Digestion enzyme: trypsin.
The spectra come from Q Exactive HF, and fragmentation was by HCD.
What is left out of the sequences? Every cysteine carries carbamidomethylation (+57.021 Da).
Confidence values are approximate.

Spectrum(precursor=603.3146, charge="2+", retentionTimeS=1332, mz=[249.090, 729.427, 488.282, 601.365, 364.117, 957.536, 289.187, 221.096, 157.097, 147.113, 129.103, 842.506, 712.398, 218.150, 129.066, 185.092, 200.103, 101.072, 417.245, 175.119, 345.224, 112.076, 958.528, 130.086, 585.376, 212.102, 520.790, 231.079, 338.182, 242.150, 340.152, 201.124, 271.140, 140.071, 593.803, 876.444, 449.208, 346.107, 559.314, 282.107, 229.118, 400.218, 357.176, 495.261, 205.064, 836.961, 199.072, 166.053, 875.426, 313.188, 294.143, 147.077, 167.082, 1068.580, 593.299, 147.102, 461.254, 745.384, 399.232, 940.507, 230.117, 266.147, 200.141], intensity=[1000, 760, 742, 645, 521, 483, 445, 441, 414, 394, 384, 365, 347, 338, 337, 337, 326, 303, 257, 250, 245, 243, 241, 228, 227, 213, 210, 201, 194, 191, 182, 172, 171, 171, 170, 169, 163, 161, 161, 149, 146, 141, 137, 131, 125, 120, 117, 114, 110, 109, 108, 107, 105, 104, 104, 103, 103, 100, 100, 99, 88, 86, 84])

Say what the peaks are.
b2 at 249.090, y7 at 729.427, y5 at 488.282, y6 at 601.365, b3 at 364.117, y9 at 957.536, y3 at 289.187, a2 at 221.096, y1 at 147.113, y1-H2O at 129.103, y8 at 842.506, y7-NH3 at 712.398, y2 at 218.150, b2-CH4SO at 185.092, internal-AQ at 200.103, imm(Q) at 101.072, y4 at 417.245, y1-NH3 at 130.086, y10-H2O(2+) at 520.790, b2-H2O at 231.079, internal-IQ at 242.150, y2-NH3 at 201.124, internal-AQA at 271.140, b3-H2O at 346.107, internal-DI at 229.118, y4-NH3 at 400.218, internal-DIQ at 357.176, internal-QIA at 313.188, y4-H2O at 399.232, y9-NH3 at 940.507, y2-H2O at 200.141

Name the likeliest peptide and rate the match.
{"M[Oxidation]TDIQIAQAAK": "near certain, 99%"}

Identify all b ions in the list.
b2 and b3.

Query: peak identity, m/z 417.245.
m/z 417.245, ion y4, the last 4 residues (QAAK), charge 1+.

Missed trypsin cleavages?
No, none.

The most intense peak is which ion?
The peak at m/z 249.090 is b2: the first 2 residues (MT), charge 1+.